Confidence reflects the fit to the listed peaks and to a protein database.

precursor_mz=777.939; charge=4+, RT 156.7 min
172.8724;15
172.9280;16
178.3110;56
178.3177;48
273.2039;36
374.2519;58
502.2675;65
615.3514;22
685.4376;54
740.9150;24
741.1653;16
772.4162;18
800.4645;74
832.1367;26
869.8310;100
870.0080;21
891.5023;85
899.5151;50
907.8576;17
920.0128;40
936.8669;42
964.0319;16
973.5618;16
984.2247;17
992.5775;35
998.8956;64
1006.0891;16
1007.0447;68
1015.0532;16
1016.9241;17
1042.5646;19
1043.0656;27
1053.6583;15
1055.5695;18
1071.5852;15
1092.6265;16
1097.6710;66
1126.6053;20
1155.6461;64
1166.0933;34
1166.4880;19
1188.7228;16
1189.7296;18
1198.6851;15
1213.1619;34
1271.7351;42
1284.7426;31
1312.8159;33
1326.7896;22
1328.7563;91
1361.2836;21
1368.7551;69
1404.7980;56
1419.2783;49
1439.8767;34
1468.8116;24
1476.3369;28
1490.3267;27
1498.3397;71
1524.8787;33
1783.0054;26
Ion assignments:
y4 502.2675
y5 +L 615.3514
y10 1071.5852
y17^2 899.5151
y20^2 +SSG 1015.0532
z10 1055.5695
z11 +A 1126.6053
z17^2 891.5023
z18^2 +G 920.0128
z20^2 +SS 1007.0447
z21^2 +A 1042.5646
z23^2 +LI 1155.6461
z24^2 +D 1213.1619
z27^2 +IPT 1368.7551
z28^2 +T 1419.2783
z29^2 +V 1468.8116
b25^3 832.1367
b26^3 +L 869.8310
c2 +RV 273.2039
c3 +T 374.2519
c6 +IPT 685.4376
c7 +D 800.4645
c10 +LIA 1097.6710
c12 +SS 1271.7351
c13 +G 1328.7563
c19^2 992.5775
c27^2 1361.2836
c27^3 907.8576
c28^2 +S 1404.7980
c28^3 936.8669
c29^3 +W 998.8956
z17+H 1783.0054
z21^2 iso1 1043.0656
Candidate sequences:
1. RVTIPTDLIASSGDIIKVSAAGKEALPSWL (99%)
Modified residues: none | Formula: C140H234N36O43 | Bonds covered: 16 of 29 | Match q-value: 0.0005 | Protein match: Dystroglycan 1 (DAG1, Q14118) | Protein positions: 79-108

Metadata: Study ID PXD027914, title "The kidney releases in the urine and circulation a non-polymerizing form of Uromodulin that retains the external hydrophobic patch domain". This sample is of Homo sapiens origin. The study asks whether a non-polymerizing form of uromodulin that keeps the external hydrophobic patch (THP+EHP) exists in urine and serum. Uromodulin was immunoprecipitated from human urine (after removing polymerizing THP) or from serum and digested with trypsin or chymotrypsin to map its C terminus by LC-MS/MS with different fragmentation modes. Experimental condition: method: Orbitrap Fusion Lumos, chymotrypsin digest, EThcD. For digestion, chymotrypsin was used. The fragments were produced by EThcD.